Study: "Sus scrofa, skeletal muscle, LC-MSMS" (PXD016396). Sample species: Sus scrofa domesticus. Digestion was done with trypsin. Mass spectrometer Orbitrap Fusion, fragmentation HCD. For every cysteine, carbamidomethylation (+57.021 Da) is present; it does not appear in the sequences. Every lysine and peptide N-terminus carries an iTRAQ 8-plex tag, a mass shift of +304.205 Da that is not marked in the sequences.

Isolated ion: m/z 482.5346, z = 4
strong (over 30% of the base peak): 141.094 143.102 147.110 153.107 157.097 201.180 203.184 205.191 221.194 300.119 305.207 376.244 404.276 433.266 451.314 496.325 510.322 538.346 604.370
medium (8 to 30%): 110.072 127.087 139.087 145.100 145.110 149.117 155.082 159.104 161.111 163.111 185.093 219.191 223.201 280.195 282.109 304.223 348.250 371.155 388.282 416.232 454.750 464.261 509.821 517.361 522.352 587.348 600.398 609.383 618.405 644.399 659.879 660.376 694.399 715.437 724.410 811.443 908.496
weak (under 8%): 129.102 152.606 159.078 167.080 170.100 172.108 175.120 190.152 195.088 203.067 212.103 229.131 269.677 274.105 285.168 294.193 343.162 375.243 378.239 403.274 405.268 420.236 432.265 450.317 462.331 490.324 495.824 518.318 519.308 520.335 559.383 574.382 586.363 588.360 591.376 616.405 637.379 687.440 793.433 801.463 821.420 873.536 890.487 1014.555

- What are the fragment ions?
  y1 +K: 451.314
y2 +S: 538.346
y2++: 269.677
y3 +A: 609.383
y4 +D: 724.410
y5 +S: 811.443
y6 +P: 908.496
y6++: 454.750
b1 +A: 376.244
b2 +G: 433.266
b4 +PG: 587.348
b5++ +K: 510.322
b8++ +PSD: 659.879
y2-H2O: 520.335
y3-H2O: 591.376
y5-H2O: 793.433
y6-H2O: 890.487
a1: 348.250
internal GPG: 212.103
internal PSD-H2O: 282.109
internal PSD: 300.119
internal PSDA: 371.155
internal GPGK: 644.399
b8++ isotope: 660.376

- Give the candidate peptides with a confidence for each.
  AGPGKPSDASK
Est. probability: 99%

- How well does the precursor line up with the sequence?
  The theoretical value, m/z 482.5398, yields a relative error of -10.9 ppm.

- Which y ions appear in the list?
  y1, y2, y3, y4, y5 and y6.